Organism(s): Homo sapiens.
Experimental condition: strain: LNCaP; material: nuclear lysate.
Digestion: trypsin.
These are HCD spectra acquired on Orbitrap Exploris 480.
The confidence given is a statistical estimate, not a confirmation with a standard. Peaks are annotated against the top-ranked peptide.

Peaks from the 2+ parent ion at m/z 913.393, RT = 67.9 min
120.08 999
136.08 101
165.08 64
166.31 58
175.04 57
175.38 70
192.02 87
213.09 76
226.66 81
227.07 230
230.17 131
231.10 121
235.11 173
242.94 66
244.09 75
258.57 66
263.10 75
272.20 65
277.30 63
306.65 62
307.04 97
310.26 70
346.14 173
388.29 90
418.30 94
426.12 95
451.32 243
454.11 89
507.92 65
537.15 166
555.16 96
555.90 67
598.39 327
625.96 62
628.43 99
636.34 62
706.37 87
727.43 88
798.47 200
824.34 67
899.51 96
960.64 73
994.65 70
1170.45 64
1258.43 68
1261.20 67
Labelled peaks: 120.08 -> imm F, 192.02 -> b1, 213.09 -> internal TE-H2O, 231.10 -> internal TE, 235.11 -> internal DF-CO, 244.09 -> internal DQ, 263.10 -> internal DF, 307.04 -> b2, 426.12 -> a3, 451.32 -> y1, 454.11 -> b3, 537.15 -> b4-H2O, 555.16 -> b4, 598.39 -> y2, 636.34 -> y8^2+, 727.43 -> y3, 798.47 -> y4, 899.51 -> y5
First choice: [+42.0106]-C[+45.9877]DFTEDQTAEFK[+304.2071] (near certain, 99%)
PTMs: acetylation on the N-terminus, methylthio (MMTS) blocking on C1 and a TMTpro tag on K12
Formula: C72[13C]7H117N15[15N]2O28S2
Share of listed intensity explained: 58%
Protein: Myosin light polypeptide 6 (MYL6, P60660)
Residues: 2-13
Order not fixed by the main ion series: E5-Q7